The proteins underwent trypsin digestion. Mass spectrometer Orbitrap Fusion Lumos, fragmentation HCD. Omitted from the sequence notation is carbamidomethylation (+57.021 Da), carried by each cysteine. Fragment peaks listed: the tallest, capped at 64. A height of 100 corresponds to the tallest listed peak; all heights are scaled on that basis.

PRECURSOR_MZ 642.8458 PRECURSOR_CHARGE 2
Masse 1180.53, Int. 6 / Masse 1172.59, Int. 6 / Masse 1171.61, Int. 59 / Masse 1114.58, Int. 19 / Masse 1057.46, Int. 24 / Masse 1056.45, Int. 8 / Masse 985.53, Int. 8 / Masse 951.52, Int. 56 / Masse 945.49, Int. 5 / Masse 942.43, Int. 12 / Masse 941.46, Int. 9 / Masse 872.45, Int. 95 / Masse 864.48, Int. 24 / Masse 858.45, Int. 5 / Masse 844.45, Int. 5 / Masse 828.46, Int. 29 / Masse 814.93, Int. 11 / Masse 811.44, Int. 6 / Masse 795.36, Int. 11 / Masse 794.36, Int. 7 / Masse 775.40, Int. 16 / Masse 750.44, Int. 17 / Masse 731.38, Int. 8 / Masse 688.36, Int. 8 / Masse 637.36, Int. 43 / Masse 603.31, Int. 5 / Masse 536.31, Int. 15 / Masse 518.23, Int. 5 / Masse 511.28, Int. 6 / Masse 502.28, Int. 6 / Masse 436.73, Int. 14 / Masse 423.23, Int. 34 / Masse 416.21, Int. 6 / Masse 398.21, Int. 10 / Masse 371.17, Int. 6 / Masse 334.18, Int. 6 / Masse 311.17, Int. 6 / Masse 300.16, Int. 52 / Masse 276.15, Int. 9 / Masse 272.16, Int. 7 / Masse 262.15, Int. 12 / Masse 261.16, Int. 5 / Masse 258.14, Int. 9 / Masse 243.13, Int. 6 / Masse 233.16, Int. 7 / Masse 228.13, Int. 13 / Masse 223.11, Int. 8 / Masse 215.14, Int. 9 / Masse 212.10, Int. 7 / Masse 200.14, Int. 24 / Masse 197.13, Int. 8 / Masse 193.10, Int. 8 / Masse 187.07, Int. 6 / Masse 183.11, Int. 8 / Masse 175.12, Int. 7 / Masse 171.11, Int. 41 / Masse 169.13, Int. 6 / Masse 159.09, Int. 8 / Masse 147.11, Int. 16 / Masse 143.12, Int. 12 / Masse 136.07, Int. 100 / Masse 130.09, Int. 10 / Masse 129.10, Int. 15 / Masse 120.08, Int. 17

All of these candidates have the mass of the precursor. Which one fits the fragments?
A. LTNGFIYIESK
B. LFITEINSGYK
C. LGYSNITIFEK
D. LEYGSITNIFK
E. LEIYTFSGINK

C.

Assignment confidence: almost certain
Annotation: immonium F at 120.08; y1-H2O at 129.10; y1-NH3 at 130.09; immonium Y at 136.07; a2 at 143.12; y1 at 147.11; b2 at 171.11; IT-H2O internal at 197.13; NI-CO internal at 200.14; IT internal at 215.14; NI internal at 228.13; IF-CO internal at 233.16; y2-H2O at 258.14; IF internal at 261.16; y2 at 276.15; b3 at 334.18; SNIT internal at 416.21; y3 at 423.23; y4 at 536.31; y5 at 637.36; b7-H2O at 731.38; y6 at 750.44; y7 at 864.48; y8 at 951.52; y9 at 1114.58; y10 at 1171.61